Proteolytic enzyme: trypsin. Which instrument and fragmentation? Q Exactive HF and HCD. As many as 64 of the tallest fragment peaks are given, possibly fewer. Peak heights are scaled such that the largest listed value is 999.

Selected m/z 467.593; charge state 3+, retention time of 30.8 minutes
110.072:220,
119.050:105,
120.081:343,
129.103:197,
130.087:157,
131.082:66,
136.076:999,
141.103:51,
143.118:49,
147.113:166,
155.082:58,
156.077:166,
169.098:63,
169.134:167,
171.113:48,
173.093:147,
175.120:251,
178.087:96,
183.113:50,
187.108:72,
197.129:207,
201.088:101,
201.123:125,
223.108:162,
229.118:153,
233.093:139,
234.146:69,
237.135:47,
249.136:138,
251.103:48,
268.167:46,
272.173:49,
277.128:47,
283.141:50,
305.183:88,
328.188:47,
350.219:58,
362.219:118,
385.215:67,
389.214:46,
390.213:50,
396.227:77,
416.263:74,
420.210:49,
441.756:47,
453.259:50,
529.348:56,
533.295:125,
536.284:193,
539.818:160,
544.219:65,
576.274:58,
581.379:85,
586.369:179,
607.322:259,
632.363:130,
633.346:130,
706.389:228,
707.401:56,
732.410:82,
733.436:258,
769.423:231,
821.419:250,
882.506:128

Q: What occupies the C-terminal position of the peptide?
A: Lysine [K].

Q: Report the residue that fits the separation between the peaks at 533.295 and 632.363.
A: Gap 99.068: valine (V), residue mass 99.068.

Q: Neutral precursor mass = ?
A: Taking the proton mass 1.00728 off the m/z and then multiplying by 3 gives 1399.757 Da.

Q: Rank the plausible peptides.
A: EVLELGQVLDTGK
Estimated confidence: 98%
Also possible: n/a

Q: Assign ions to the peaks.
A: y1 = 147.113, y3 = 305.183, y4 = 420.210, y5 = 533.295, y6 = 632.363, b2 = 229.118, y1-18 = 129.103, y1-17 = 130.087, y2-17 = 187.108, a2 = 201.123
Probably mixed in: IDVAFVDR [z=2] - y1 = 175.120, b3 = 328.188, y3 = 389.214, y4 = 536.284, y5 = 607.322, y6 = 706.389, y7 = 821.419